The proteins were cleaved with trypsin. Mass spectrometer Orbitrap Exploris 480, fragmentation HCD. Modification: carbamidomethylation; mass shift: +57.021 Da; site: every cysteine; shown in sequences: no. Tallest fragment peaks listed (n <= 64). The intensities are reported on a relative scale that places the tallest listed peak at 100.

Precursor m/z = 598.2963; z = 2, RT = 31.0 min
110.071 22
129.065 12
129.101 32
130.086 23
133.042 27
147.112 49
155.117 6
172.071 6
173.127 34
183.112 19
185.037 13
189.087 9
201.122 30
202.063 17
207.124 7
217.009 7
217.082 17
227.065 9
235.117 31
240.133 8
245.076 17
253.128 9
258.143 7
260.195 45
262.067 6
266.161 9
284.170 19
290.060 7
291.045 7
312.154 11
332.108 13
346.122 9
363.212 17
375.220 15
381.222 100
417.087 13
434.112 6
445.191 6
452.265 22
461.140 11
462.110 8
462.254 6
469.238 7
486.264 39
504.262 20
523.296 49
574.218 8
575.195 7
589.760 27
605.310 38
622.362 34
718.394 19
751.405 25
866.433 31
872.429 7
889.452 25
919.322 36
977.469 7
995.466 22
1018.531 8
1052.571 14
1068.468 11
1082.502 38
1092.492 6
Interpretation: LSEDEVAAPHK
Posterior probability: 0.99
Formula: C51H82N14O19
Calculated mass: 1194.5881 Da
Share of listed intensity explained: 56%
Backbone bonds with an ion: 9 of 10
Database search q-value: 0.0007
Precursor neutral mass: 1194.578 Da
Termini: one end was not made by the enzyme
Residues whose order the peaks leave open: none
What each peak is:
110.071 22 immonium H
129.065 12 ?
129.101 32 y1-H2O
130.086 23 y1-NH3
133.042 27 ?
147.112 49 y1
155.117 6 ?
172.071 6 ?
173.127 34 a2
183.112 19 b2-H2O
185.037 13 ?
189.087 9 internal-SE-CO
201.122 30 b2
202.063 17 ?
207.124 7 internal-PH-CO
217.009 7 ?
217.082 17 internal-SE
227.065 9 internal-ED-H2O
235.117 31 internal-PH
240.133 8 internal-AAP
245.076 17 internal-ED
253.128 9 ?
258.143 7 ?
260.195 45 ?
262.067 6 ?
266.161 9 y2-H2O
284.170 19 y2
290.060 7 ?
291.045 7 ?
312.154 11 b3-H2O
332.108 13 internal-SED
346.122 9 ?
363.212 17 y3-H2O
375.220 15 ?
381.222 100 y3
417.087 13 ?
434.112 6 ?
445.191 6 b4
452.265 22 ?
461.140 11 ?
462.110 8 ?
462.254 6 ?
469.238 7 ?
486.264 39 ?
504.262 20 ?
523.296 49 y5
574.218 8 ?
575.195 7 ?
589.760 27 ?
605.310 38 ?
622.362 34 y6
718.394 19 ?
751.405 25 y7
866.433 31 y8
872.429 7 ?
889.452 25 ?
919.322 36 ?
977.469 7 y9-H2O
995.466 22 y9
1018.531 8 ?
1052.571 14 ?
1068.468 11 ?
1082.502 38 y10
1092.492 6 ?